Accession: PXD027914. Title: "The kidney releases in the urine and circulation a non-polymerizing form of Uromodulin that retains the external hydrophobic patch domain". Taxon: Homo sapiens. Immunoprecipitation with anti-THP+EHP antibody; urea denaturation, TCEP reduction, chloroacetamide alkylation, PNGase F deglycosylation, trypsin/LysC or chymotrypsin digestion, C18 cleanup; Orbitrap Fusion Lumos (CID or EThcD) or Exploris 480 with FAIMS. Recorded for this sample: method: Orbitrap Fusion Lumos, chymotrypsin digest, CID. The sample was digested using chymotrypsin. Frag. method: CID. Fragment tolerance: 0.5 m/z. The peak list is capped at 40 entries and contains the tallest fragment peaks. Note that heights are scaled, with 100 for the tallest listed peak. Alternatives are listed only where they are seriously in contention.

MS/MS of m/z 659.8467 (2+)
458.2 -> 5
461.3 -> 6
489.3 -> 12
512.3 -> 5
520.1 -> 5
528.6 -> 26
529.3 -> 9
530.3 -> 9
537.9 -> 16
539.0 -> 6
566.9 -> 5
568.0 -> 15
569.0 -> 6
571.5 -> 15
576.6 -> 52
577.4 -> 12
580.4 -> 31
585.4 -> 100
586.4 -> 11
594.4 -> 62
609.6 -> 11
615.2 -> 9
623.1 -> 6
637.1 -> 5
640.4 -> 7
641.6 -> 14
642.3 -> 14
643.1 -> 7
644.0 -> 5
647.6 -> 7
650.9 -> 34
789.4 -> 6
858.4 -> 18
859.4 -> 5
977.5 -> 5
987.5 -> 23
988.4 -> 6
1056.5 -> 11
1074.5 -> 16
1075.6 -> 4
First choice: GENTKTNLESIL, probability 99%
Formula: C55H95N15O22; Mass error: +0.9 ppm; Bond coverage: 6 of 11; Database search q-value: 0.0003; Protein: Plasma protease C1 inhibitor (SERPING1, P05155); Location: 186-197; Organism: Homo sapiens; Precursor neutral mass: 1317.679 Da; Order not fixed by the main ion series: G1-E2, N3-K5, T6-L8
Matched peaks: y4 461.3, y7 789.4, y10²⁺ 566.9, b8 858.4, b9 987.5, b10 1074.5, b10²⁺ 537.9, b11²⁺ 594.4, b5-H2O 512.3, b10-H2O 1056.5, precursor-H2O²⁺ 650.9, b8 13C 859.4, b9 13C 988.4, b10 13C 1075.6